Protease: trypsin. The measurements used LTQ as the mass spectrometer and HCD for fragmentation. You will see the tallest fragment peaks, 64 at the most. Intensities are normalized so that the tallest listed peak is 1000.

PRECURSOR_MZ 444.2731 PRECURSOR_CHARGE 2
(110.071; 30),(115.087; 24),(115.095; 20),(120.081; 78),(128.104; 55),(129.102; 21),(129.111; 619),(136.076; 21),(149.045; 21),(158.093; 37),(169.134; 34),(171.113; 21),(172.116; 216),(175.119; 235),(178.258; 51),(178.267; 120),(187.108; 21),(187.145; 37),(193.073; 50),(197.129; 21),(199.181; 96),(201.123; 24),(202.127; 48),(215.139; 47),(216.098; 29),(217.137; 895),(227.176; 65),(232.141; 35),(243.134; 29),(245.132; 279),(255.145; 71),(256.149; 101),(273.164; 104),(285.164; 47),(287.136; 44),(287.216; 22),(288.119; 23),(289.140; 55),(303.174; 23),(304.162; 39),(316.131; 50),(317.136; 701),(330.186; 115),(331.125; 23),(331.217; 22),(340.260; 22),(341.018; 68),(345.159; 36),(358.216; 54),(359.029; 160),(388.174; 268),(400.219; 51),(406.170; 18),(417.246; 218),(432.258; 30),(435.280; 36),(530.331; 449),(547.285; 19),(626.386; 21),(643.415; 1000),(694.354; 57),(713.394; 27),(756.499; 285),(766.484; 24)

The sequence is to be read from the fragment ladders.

At charge 2+, a precursor m/z of 444.2731 gives a neutral mass of 886.532 Da.

Beginning at water plus a proton (19.018), read the y ions from the C-terminus:
y1 175.119: +156.101 = R
y2 304.162: +129.043 = E
y3 417.246: +113.084 = L/I
y4 530.331: +113.085 = L/I
y5 643.415: +113.084 = L/I
y6 756.499: +113.084 = L/I
What is left from the last y ion to MH+: 131.04 = M

Starting from a proton (1.007), the b series reads from the N-terminus:
b2 245.132: +244.125 = a gap that fits F + P, or L/I + M (order open)
b3 358.216: +113.084 = L/I

The matched peptide reads MLLLLER and has a calculated mass of 886.531 Da. Note that the steps do not separate L from I.

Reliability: 0.99
Fragment matches: y1 at 175.119, y2 at 304.162, y3 at 417.246, y4 at 530.331, y5 at 643.415, y6 at 756.499, b2 at 245.132, b3 at 358.216, y1-NH3 at 158.093, y2-NH3 at 287.136, y3-NH3 at 400.219, y5-NH3 at 626.386, a2 at 217.137, int(LL-CO) at 199.181, int(LE-CO) at 215.139, int(LL) at 227.176, int(LE) at 243.134, int(LLL) at 340.260